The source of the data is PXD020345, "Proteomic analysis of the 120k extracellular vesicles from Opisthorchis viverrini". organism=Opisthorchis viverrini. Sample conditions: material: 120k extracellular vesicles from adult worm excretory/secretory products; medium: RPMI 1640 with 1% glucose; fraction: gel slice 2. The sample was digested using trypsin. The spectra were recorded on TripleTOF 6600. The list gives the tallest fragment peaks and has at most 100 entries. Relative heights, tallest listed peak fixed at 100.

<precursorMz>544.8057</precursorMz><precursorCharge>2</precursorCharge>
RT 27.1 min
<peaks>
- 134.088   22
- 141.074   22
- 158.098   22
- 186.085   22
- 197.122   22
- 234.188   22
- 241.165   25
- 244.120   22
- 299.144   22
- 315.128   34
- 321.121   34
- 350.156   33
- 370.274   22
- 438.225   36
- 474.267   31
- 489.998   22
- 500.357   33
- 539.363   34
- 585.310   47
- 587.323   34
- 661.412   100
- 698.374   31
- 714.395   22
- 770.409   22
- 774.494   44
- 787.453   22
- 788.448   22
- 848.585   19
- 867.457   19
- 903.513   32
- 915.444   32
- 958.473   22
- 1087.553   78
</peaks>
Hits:
* NAEIPLYLR [85%]
Molecular formula: C50H81N13O14 | Calculated mass: 1087.6026 Da | Error: -5.3 ppm
Peak assignments: 186.085 (b2+), 315.128 (b3+), 661.412 (y5+), 774.494 (y6+), 903.513 (y7+)